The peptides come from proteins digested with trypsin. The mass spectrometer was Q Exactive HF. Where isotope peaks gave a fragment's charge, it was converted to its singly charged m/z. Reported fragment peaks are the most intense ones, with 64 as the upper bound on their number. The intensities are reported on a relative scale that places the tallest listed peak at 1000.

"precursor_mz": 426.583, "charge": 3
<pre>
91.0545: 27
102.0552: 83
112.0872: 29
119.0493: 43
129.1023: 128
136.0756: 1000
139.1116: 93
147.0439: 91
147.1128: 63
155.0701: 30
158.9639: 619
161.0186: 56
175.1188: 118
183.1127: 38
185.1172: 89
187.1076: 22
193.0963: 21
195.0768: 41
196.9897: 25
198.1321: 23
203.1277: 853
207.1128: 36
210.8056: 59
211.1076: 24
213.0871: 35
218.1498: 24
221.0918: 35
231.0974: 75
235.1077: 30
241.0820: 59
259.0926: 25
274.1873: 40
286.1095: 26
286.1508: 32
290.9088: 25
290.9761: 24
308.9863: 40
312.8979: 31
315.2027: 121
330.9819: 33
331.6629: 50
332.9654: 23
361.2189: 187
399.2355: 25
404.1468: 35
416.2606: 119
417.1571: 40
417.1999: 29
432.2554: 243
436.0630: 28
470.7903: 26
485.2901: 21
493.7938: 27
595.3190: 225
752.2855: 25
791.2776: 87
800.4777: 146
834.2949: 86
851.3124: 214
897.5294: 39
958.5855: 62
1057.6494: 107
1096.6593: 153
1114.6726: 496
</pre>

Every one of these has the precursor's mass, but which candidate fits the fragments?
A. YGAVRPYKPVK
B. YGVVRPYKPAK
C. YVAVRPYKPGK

B, that is, YGVVRPYKPAK. In terms of matched b and y ions, the counts are 4 for A, 7 for B and 2 for C.

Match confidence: 99%
What each peak is: y1 (147.1128), y2 (218.1498), y3 (315.2027), y8 (958.5855), y9 (1057.6494), y10 (1114.6726), b2 (221.0918), y1-H2O (129.1023), a2 (193.0963), Imm-R-NH3 (112.0872), Imm-Y (136.0756)